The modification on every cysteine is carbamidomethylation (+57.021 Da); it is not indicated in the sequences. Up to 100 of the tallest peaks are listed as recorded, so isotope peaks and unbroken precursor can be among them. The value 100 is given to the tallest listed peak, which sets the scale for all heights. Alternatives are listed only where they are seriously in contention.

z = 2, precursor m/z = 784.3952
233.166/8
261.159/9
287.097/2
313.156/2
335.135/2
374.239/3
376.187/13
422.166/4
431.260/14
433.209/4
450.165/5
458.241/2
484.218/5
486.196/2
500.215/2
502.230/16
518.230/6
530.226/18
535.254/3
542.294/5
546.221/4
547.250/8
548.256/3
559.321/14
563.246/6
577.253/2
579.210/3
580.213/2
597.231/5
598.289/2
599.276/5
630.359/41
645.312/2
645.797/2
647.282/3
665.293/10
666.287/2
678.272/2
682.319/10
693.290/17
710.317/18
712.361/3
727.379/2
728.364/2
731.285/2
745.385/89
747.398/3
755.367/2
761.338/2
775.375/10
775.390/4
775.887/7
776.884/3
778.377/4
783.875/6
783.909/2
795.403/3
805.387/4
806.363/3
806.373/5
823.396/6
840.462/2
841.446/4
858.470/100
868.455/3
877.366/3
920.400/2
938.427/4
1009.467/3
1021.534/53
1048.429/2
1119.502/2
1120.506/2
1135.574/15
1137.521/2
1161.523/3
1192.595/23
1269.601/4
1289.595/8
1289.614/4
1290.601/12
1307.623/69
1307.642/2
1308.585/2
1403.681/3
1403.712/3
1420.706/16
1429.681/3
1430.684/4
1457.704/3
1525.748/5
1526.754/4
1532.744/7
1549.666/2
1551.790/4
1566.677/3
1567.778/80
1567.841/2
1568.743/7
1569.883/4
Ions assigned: y(3) +NIK = 374.239 | y(4) +G = 431.260 | y(5) +Q = 559.321 | y(6) +A = 630.359 | y(7) +D = 745.385 | y(8) +L = 858.470 | y(9) +Y = 1021.534 | y(10) +N = 1135.574 | y(11) +G = 1192.595 | y(12) +D = 1307.623 | y(13) +L = 1420.706 | b(2) +FL = 261.159 | b(3) +D = 376.187 | b(4) +G = 433.209 | b(5) +N = 547.250 | b(6) +Y = 710.317 | b(7) +L = 823.396 | b(8) +D = 938.427 | b(9) +A = 1009.467 | b(10) +Q = 1137.521 | b(12) +GN = 1308.585 | y(5)-NH3 = 542.294 | y(7)-H2O = 727.379 | y(7)-NH3 = 728.364 | y(8)-H2O = 840.462 | y(8)-NH3 = 841.446 | y(12)-H2O = 1289.614 | y(12)-NH3 = 1290.601 | y(12)-H2O++ = 645.312 | y(12)-NH3++ = 645.797 | b(5)-NH3 = 530.226 | b(6)-NH3 = 693.290 | b(7)-H2O = 805.387 | b(7)-NH3 = 806.373 | b(10)-H2O = 1119.502 | a(2) = 233.166 | a(6) = 682.319 | a(7) = 795.403 | parent-H2O++ = 775.390 | parent-NH3++ = 775.887 | parent = 1567.778 | internal-DGN = 287.097 | internal-GNY = 335.135 | internal-DGNY = 450.165 | b(5) iso1 = 548.256 | b(10)-H2O iso1 = 1120.506
Interpretation: FLDGNYLDAQGNIK
ID confidence: almost certain, 99%
Runners-up: none in contention
Chemical formula: C70H106N18O23 | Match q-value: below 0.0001 | Precursor neutral mass: 1566.776 Da | Order not fixed by the main ion series: I13-K14

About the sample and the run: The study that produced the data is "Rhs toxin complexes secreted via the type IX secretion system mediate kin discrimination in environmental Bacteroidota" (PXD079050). The material is from Chryseobacterium nematophagum. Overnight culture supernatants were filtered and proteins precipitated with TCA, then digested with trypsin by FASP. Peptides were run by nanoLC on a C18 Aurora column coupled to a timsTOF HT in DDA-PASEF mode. The sample was digested using trypsin. Mass spectrometer: timsTOF HT.